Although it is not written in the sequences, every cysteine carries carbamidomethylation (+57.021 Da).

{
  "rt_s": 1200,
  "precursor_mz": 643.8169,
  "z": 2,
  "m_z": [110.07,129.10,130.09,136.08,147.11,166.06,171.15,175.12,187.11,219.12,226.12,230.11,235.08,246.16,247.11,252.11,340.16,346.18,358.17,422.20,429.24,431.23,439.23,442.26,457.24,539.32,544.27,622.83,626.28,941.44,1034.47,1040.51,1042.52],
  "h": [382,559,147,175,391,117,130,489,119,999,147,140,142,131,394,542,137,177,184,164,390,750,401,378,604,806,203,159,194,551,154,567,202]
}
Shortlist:
#1 M[Oxidation]VVNCQPPPTK 99%
Modified residues: oxidation on M1
Calculated monoisotopic mass: 1285.6159 Da
Mass error: +2.6 ppm
Matched intensity: 46%
Source protein: Glutamate decarboxylase (A0A7M7G2G6)
Residues whose order the peaks leave open: M1-V2, N4-Q6, P8-T10
What each peak is: y1-H2O = 129.10; y1-NH3 = 130.09; y1 = 147.11; a2 = 219.12; internal QP = 226.12; b2 = 247.11; b3 = 346.18; y4 = 442.26; y5 = 539.32; y8 = 941.44; y9 = 1040.51

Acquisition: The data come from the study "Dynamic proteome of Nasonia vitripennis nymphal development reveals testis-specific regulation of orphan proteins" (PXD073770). Species of origin: Nasonia vitripennis. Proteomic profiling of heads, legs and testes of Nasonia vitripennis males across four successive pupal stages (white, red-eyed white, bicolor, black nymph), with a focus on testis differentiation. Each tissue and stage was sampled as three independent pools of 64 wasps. Enzymatic digestion was performed using trypsin. These spectra were measured on Q Exactive HF.